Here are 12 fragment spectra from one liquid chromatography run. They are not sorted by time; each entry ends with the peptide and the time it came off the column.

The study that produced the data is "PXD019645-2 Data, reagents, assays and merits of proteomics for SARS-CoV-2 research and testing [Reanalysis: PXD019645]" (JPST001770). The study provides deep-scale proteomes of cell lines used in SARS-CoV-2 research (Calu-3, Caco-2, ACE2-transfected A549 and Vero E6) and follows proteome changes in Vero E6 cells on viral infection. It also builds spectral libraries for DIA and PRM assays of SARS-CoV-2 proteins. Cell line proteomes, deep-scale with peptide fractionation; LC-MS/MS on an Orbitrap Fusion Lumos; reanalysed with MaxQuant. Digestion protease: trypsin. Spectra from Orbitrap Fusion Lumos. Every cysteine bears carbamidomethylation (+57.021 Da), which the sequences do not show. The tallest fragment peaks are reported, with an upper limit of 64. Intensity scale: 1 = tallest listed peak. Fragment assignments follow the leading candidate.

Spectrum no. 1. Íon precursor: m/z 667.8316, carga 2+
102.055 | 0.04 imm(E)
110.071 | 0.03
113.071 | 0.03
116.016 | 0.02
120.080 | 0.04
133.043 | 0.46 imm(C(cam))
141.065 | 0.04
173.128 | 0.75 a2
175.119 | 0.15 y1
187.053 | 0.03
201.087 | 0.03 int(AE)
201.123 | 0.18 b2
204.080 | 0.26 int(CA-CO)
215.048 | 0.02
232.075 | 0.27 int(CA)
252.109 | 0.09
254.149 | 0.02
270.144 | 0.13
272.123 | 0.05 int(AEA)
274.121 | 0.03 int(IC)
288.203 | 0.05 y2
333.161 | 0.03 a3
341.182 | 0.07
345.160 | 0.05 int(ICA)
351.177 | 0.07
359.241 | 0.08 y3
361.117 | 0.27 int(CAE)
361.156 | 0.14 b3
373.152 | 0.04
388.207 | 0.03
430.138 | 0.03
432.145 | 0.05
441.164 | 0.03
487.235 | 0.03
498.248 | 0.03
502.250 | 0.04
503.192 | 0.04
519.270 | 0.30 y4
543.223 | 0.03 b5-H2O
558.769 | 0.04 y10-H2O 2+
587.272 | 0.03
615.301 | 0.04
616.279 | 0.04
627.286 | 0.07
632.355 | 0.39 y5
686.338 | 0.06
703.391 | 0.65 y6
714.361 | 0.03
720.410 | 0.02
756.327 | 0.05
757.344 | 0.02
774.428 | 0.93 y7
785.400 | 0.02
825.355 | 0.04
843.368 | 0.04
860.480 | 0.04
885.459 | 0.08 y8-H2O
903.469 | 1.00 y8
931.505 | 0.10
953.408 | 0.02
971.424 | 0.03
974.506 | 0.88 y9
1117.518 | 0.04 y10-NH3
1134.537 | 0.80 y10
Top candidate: SICAEAALCALR
Confidence in the match: 99%
Other candidates: none found
Recorded at 11.6 min

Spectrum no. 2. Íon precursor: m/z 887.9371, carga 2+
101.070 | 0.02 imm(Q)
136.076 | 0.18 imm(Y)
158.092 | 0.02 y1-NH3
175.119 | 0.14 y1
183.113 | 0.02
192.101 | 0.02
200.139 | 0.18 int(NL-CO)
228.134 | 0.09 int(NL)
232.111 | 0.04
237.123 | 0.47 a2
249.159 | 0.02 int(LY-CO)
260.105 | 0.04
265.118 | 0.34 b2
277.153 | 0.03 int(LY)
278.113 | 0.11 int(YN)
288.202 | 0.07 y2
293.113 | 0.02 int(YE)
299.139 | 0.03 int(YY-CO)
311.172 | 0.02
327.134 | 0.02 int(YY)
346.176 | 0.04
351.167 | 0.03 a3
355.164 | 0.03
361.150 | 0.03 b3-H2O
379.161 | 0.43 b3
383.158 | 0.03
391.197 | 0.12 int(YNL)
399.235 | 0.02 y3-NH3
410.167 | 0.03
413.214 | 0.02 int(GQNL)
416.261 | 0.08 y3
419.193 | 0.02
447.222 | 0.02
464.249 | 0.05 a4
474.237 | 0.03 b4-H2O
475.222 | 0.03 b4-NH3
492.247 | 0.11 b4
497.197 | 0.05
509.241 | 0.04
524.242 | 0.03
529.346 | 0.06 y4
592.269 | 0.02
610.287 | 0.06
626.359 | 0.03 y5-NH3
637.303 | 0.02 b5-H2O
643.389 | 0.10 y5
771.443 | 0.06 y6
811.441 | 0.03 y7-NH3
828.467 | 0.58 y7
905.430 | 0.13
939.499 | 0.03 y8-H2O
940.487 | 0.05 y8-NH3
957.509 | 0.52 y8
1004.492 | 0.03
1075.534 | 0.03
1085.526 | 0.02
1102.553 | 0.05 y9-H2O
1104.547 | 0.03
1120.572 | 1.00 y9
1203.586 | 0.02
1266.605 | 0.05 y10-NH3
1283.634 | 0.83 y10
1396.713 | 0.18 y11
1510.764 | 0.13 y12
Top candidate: TYNLYYEGQNLQLR
Confidence in the match: 90%
Other candidates: none found
Recorded at 11.8 min

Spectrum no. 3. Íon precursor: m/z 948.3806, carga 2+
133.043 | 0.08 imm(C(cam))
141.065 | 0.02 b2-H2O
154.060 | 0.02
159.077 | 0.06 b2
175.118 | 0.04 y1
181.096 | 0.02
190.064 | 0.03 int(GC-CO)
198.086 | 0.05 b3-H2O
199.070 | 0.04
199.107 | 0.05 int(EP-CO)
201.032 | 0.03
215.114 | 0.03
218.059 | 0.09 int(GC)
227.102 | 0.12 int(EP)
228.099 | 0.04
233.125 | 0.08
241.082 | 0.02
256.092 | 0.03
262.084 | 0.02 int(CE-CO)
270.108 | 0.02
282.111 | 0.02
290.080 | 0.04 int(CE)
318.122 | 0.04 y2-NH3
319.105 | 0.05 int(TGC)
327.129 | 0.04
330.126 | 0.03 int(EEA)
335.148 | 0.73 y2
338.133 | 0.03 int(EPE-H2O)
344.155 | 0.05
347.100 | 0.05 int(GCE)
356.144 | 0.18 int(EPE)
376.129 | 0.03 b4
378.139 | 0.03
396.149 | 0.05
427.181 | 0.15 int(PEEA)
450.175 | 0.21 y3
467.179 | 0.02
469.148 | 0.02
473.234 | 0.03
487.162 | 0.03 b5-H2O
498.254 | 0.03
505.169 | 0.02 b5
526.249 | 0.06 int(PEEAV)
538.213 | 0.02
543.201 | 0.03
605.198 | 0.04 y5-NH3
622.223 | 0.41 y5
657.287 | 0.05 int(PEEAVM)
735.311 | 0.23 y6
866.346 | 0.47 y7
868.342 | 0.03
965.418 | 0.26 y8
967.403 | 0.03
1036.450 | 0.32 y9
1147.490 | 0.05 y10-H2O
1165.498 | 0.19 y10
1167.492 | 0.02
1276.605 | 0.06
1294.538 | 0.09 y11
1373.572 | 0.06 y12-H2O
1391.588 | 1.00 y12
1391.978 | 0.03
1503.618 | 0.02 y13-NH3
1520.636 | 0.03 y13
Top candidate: GTGCEPEEAVMIGDDCR
Confidence in the match: 99%
Other candidates: none found
Recorded at 9.5 min

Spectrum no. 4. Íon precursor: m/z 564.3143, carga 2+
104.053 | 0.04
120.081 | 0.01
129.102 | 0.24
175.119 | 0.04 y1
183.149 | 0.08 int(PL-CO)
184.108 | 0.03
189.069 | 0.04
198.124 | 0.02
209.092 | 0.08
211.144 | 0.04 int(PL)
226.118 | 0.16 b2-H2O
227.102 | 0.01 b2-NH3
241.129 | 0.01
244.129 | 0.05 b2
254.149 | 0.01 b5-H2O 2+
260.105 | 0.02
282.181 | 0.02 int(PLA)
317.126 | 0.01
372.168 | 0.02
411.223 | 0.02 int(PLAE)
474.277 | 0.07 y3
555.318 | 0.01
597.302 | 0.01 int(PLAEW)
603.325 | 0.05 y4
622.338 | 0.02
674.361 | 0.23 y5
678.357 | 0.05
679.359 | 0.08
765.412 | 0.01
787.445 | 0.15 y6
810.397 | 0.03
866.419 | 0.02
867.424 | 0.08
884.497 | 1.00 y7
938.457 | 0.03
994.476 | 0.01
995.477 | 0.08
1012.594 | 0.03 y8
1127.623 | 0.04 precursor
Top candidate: DKPLAEWLR
Confidence in the match: 99%
Other candidates: none found
Recorded at 10.5 min

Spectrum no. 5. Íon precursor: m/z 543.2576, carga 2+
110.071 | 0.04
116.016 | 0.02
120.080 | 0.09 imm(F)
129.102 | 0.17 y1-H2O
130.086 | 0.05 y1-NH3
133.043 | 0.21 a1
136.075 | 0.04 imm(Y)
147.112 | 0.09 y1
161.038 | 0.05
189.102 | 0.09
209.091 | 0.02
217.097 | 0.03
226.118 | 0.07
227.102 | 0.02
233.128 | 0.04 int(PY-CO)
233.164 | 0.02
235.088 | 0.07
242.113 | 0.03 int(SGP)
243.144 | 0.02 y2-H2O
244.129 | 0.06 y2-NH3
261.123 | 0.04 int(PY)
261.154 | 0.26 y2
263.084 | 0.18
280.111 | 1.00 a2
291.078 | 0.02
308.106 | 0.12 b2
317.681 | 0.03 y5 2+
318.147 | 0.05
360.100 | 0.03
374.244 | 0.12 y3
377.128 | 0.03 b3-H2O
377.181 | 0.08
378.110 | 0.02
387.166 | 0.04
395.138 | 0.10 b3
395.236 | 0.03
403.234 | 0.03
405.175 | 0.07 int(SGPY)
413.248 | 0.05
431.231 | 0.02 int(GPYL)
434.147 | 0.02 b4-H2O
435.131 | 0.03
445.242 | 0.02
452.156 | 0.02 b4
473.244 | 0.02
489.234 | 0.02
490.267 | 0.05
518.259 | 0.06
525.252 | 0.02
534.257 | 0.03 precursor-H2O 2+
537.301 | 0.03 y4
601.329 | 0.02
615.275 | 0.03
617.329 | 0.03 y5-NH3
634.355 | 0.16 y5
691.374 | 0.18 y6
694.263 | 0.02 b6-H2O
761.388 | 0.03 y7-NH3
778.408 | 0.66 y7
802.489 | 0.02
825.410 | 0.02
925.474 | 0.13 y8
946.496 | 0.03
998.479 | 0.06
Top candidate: CFSGPYLNK
Confidence in the match: 99%
Other candidates: none found
Recorded at 7.9 min

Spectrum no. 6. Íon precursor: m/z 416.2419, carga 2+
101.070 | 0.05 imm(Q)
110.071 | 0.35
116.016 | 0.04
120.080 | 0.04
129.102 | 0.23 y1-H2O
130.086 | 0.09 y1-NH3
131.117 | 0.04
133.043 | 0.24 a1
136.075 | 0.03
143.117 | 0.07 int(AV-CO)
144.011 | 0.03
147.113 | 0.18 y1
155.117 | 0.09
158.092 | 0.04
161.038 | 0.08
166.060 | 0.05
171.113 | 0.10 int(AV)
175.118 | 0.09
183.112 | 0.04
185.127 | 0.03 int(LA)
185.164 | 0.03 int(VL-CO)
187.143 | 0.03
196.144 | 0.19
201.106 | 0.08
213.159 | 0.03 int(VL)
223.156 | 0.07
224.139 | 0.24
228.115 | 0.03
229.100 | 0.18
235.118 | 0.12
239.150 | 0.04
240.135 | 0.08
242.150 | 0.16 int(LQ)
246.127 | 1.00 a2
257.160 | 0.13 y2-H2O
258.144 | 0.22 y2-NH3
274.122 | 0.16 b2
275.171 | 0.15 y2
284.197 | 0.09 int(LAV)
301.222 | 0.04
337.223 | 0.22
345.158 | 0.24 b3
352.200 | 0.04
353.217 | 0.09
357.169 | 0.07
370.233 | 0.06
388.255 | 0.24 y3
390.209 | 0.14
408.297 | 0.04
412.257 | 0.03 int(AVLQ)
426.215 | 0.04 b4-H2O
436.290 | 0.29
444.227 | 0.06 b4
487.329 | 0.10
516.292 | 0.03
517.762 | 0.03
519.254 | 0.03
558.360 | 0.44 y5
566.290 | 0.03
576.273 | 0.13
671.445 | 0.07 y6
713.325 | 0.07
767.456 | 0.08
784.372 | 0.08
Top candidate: CLAVLQK
Confidence in the match: 99%
Other candidates: none found
Recorded at 7.3 min

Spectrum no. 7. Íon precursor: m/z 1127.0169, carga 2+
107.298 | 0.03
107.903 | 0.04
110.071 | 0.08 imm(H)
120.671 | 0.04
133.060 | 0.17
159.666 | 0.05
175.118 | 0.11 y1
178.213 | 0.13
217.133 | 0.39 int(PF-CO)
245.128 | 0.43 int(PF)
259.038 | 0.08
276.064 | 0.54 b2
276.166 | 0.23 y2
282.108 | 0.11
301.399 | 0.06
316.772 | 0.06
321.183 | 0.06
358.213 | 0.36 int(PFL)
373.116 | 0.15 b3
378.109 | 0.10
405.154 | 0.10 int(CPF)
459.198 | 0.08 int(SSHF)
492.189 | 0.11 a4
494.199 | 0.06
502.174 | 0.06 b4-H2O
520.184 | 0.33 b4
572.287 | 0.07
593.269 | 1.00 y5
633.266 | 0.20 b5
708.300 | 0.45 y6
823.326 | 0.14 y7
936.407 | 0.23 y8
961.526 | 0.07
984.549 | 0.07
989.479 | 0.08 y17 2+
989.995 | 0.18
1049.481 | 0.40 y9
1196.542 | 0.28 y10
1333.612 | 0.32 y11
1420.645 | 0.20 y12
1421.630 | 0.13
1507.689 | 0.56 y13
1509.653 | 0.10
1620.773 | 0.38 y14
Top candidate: DCPFLISSHFLLDDGMETR
Confidence in the match: 99%
Other candidates: none found
Recorded at 15.9 min

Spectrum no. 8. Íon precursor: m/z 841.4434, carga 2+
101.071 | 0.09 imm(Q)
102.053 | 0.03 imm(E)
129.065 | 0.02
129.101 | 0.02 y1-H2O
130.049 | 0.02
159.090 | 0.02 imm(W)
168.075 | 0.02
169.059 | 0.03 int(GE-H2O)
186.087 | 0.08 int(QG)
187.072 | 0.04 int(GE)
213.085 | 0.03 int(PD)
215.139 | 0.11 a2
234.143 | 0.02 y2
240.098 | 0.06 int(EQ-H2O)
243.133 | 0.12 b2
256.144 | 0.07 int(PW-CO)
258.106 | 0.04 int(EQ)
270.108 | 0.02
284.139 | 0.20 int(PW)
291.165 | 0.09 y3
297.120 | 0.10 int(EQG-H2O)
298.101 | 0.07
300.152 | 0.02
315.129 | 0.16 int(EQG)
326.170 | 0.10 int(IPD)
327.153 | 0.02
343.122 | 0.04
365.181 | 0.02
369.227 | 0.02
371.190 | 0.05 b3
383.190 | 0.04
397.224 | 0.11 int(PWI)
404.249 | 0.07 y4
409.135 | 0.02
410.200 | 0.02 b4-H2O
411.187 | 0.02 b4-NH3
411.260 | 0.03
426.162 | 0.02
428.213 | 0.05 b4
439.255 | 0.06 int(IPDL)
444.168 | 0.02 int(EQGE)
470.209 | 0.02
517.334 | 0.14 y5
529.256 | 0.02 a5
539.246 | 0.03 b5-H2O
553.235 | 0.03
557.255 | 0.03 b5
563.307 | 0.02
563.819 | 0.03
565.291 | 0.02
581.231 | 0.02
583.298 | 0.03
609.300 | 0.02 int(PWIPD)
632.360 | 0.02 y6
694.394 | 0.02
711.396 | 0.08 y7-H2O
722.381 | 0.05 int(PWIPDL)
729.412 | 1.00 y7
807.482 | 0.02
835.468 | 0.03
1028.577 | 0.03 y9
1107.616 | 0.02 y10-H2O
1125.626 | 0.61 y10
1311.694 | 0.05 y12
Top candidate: LEQGEPWIPDLLGSK
Confidence in the match: 99%
Other candidates: none found
Recorded at 15.5 min

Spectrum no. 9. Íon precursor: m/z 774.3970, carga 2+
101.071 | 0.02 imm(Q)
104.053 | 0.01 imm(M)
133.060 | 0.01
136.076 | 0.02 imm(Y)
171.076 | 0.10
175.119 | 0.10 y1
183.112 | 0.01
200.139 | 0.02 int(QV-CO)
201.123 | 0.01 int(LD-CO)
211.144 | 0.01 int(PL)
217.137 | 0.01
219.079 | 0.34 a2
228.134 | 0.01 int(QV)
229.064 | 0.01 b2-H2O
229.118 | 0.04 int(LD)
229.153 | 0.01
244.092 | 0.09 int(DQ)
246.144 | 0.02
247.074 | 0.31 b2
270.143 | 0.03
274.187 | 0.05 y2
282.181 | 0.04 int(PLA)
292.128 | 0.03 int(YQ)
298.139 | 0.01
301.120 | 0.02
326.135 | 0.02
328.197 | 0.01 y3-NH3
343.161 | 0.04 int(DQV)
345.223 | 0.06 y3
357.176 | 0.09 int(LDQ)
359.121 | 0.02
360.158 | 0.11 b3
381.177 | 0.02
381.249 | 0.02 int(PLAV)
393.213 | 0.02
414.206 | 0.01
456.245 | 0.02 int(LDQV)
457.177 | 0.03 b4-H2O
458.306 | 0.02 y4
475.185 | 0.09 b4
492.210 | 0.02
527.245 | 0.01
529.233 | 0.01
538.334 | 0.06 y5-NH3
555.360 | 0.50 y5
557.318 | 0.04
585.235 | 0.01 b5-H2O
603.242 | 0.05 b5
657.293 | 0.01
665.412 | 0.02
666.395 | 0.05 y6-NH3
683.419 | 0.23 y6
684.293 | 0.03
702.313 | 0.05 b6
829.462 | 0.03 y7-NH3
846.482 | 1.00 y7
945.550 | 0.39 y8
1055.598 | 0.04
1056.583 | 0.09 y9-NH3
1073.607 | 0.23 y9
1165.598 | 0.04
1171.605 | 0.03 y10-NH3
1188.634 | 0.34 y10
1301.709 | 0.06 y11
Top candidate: DMLDQVYQPLAVR
Confidence in the match: 99%
Other candidates: none found
Recorded at 14.5 min

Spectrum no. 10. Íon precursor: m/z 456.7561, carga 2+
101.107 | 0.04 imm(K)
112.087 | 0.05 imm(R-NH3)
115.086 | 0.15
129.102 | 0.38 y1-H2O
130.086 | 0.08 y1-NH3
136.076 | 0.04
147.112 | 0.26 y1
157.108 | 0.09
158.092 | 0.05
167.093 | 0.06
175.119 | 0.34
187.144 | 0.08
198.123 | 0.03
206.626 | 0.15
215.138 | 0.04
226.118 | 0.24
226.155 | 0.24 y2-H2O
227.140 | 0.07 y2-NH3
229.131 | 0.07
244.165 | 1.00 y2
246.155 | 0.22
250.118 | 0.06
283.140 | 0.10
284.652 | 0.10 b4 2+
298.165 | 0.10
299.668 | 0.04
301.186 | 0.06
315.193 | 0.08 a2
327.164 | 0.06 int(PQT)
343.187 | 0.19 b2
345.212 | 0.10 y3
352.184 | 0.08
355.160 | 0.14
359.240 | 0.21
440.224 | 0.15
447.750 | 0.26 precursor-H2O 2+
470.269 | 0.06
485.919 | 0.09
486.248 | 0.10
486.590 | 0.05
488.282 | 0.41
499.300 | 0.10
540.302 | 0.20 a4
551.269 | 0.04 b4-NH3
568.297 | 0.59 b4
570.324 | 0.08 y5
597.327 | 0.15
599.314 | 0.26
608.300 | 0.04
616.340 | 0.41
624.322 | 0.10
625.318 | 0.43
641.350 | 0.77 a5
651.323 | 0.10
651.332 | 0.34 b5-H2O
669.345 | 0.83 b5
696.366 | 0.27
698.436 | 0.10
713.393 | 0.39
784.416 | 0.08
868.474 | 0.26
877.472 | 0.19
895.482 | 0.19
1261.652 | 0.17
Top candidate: RWPQTPK
Confidence in the match: 99%
Other candidates: none found
Recorded at 4.5 min

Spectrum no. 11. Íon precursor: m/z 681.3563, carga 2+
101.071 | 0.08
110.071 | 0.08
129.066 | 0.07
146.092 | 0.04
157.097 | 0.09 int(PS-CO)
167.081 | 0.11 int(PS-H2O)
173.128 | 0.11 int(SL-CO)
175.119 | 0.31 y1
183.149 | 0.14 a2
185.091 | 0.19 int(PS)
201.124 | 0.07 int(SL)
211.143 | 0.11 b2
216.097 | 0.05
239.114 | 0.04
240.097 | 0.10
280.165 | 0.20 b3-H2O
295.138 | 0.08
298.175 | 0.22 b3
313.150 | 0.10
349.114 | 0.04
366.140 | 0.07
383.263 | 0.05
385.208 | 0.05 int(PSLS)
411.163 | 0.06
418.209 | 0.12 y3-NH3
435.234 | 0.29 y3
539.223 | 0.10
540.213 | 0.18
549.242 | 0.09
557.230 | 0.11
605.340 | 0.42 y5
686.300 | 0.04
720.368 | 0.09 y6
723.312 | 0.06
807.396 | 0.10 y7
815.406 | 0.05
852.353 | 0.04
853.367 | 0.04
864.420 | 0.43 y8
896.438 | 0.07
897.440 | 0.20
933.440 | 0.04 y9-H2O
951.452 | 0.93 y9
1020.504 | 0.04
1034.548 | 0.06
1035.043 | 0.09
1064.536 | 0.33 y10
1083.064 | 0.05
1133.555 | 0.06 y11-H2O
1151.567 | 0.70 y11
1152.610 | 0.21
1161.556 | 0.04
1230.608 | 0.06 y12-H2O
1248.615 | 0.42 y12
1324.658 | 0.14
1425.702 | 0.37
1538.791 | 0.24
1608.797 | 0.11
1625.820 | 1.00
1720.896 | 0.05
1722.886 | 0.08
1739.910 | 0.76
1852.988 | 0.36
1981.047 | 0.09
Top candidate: LPSLSGSDGIPYR
Confidence in the match: 99%
Other candidates: none found
Recorded at 11.1 min

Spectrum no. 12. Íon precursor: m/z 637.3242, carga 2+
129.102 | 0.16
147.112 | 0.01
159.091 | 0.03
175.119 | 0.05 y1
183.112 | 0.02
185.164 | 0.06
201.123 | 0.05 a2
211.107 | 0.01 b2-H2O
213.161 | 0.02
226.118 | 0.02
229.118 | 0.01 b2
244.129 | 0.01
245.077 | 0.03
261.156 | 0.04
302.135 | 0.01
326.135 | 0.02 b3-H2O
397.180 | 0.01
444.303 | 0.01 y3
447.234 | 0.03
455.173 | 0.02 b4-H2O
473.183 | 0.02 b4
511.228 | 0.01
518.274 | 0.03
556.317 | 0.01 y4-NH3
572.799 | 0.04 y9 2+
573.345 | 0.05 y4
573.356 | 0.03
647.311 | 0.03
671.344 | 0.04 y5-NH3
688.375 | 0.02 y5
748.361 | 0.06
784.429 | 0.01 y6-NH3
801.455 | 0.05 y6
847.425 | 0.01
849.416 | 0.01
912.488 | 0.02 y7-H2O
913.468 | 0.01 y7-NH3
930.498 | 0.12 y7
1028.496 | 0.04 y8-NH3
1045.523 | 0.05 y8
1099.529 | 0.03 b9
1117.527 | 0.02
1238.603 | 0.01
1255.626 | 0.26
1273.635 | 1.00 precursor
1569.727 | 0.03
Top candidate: EVDEIDEIRR
Confidence in the match: 99%
Other candidates: none found
Recorded at 6.9 min